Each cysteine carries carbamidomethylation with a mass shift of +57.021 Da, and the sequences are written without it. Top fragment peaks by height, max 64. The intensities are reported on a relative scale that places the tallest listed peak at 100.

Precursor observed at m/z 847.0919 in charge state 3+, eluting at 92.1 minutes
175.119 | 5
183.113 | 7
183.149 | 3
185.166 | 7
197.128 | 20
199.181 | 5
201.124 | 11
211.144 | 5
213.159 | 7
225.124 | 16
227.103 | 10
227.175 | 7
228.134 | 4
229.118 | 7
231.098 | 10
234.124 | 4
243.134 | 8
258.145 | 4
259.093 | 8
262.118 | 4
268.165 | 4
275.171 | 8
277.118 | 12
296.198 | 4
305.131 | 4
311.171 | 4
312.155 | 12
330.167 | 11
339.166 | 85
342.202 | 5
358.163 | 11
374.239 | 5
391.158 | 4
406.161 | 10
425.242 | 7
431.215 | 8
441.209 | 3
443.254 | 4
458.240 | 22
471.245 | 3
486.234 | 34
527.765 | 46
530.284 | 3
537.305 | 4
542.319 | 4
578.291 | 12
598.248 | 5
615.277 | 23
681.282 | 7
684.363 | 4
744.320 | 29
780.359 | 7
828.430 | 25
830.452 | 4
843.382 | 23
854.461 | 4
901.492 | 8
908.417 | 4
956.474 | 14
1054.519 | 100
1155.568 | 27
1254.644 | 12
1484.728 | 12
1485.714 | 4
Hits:
1) (-17.03)-QINFEEVIVTEVTPEGSFYVQK 0.99
Modifications: cyclisation to pyroglutamate on the N-terminus; Molecular formula: C117H175N25O38; Calculated monoisotopic mass: 2538.2530 Da; Share of listed intensity explained: 87%; Cleavages seen: 15 of 21; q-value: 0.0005; Protein match: Staphylococcal nuclease domain-containing protein 1 (PSYICH_LOCUS7864, A0A9P0CYG5); Species: Psylliodes chrysocephalus; Order not fixed by the main ion series: Q1-I2, T10-E11, P14-E15, G16-F18, Q21-K22
Fragment matches: y9 = 1054.519, b3 = 339.166, y9 2+ = 527.765, b4 = 486.234, b6 = 744.320, y10 = 1155.568, y7 = 828.430, b7 = 843.382, b5 = 615.277, a4 = 458.240, a2 = 197.128, b2 = 225.124, b8 = 956.474, y11 = 1254.644, internal FE = 277.118, y10 2+ = 578.291, internal VTE-H2O = 312.155, y13 = 1484.728, internal EEV = 358.163, internal VT = 201.124, internal VTE = 330.167, internal FEE = 406.161, internal PE = 227.103, internal TE = 231.098, internal EE = 259.093, internal TEVT = 431.215, y2 = 275.171, internal EV = 229.118, internal VI-CO = 185.166, internal VI = 213.159, internal VT-H2O = 183.113, b5-NH3 = 598.248, y3 = 374.239, internal EVI = 342.202, internal NF-CO = 234.124, y2-NH3 = 258.145, a3 = 311.171, internal IN = 228.134, internal NFE = 391.158, y4 = 537.305, internal NF = 262.118, internal IVTE = 443.254, internal EEVI = 471.245

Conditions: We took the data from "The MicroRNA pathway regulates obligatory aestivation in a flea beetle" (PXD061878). The sample originates from Psylliodes chrysocephalus. Whole bodies of four females pooled, urea/thiourea extraction, chloroform/methanol precipitation, trypsin digestion in RapiGest, C18 StageTip cleanup; nano-LC reversed phase on Q Exactive HF, data-dependent top-10 HCD, label-free quantification in MaxQuant. Sample conditions: material: whole body, adult females (pool of 4). The protein sample was treated with trypsin for digestion. Fragmentation technique: HCD.